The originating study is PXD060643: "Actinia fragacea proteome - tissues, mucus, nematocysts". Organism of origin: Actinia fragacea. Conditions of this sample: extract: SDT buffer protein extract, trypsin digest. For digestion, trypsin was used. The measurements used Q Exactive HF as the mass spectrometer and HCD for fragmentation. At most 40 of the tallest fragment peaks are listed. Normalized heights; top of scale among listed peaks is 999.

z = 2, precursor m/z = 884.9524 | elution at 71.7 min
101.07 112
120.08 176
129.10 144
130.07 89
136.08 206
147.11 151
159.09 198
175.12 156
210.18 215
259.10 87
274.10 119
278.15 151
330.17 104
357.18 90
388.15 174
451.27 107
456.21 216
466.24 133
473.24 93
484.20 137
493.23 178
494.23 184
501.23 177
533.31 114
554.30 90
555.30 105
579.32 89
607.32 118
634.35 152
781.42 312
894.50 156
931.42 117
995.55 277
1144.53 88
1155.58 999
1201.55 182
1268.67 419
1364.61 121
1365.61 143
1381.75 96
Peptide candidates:
1) SGNELIC[Carbamidomethyl]TIFTGSITR, probability 0.99
Modifications: carbamidomethylation on C7 | Chemical formula: C75H125N21O26S | Calculated mass: 1767.8825 Da | Precursor mass error: +4.4 ppm | Bonds covered: 10 of 15 | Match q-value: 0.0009 | Source protein: non-specific serine/threonine protein kinase (LOC116290229, A0A6P8HBT0)
Marked peaks: F immonium at 120.08, y1 at 175.12, b3 at 259.10, internal NEL at 357.18, b4 at 388.15, a5 at 473.24, b5-NH3 at 484.20, b5 at 501.23, y5 at 533.31, y6 at 634.35, y7 at 781.42, y8 at 894.50, y9 at 995.55, y10 at 1155.58, y11 at 1268.67, y12 at 1381.75